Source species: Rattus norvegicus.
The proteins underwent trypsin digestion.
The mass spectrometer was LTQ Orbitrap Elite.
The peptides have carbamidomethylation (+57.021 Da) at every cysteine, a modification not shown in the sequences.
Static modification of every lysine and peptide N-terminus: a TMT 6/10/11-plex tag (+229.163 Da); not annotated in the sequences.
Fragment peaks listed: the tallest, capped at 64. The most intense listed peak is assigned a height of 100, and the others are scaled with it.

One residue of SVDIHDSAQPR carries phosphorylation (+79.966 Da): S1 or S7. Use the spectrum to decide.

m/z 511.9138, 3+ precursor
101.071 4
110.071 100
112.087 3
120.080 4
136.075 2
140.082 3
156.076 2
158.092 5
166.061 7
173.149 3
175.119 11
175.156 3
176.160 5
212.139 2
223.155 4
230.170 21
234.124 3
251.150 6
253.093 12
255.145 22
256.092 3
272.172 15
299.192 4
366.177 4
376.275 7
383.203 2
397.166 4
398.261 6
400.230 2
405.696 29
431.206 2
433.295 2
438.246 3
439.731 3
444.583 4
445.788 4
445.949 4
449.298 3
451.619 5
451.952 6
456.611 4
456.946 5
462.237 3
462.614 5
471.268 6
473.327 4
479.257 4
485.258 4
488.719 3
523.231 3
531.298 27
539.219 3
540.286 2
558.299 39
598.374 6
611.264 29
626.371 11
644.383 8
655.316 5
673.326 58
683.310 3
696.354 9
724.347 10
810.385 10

S1, not S7, is consistent with y5+ at 558.299, b3+ at 611.264 and y6+ at 673.326. The modified site is S1, giving S(+79.97)VDIHDSAQPR.

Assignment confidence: confident, 99%
Peak annotations: 175.119: y1+; 272.172: y2+; 400.230: y3+; 471.268: y4+; 558.299: y5+; 673.326: y6+; 810.385: y7+; 405.696: y7++; 462.237: y8++; 397.166: b1+; 611.264: b3+; 724.347: b4+; 431.206: b5++; 488.719: b6++; 158.092: y1-NH3+; 255.145: y2-NH3+; 383.203: y3-NH3+; 540.286: y5-H2O+; 655.316: y6-H2O+; 398.261: b2-H3PO4+; 626.371: b4-H3PO4+; 439.731: b6-H3PO4++; 523.231: b7-H2O++; 696.354: a4+; 479.257: precursor-H3PO4+++; 223.155: int IH-CO; 251.150: int IH; 253.093: int HD; 366.177: int DIH; 101.071: Imm-Q; 110.071: Imm-H; 112.087: Imm-R-NH3; 230.170: cleaved tag